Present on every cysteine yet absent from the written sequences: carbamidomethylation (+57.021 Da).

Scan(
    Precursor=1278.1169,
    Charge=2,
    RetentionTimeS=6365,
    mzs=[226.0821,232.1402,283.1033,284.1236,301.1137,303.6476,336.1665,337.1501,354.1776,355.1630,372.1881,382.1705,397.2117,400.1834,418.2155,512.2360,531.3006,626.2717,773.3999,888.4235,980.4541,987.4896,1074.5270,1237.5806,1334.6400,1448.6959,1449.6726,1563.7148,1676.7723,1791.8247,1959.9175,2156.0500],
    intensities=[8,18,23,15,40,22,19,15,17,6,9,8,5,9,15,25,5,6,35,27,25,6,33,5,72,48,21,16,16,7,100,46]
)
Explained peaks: 226.0821 (b2-H2O); 232.1402 (y2); 283.1033 (b3-H2O); 284.1236 (internal-PAD); 301.1137 (b3); 372.1881 (a4); 382.1705 (b4-H2O); 400.1834 (b4); 418.2155 (y3); 512.2360 (internal-PADLD); 531.3006 (y4); 626.2717 (internal-PADLDN); 773.3999 (y6); 888.4235 (y7); 980.4541 (y17^2); 987.4896 (y8); 1074.5270 (y9); 1237.5806 (y10); 1334.6400 (y11); 1448.6959 (y12); 1563.7148 (y13); 1676.7723 (y14); 1791.8247 (y15); 1959.9175 (y17); 2156.0500 (y19)
Interpretation: ENGVPVPADLDNPYSVDQNLWGR
Confidence: high, 99%
Other possibilities: -
Modifications: none
Molecular formula: C112H167N31O38
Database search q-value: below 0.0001
From protein: Argininosuccinate synthase (argG, Q8CWZ0)
Observed mass: 2554.219 Da
Order not fixed by the main ion series: E1-G3, P5-V6, P7-A8, Q18-N19, G22-R23

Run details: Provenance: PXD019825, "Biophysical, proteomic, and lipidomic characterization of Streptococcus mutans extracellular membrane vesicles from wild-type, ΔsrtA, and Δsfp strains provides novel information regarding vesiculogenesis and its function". Derived from Streptococcus mutans serotype C. Sample details: material: cytoplasmic membrane; medium: Terleckyj defined medium; genotype: srtA deletion. The proteins had been digested by trypsin. Spectra were acquired on Q Exactive HF.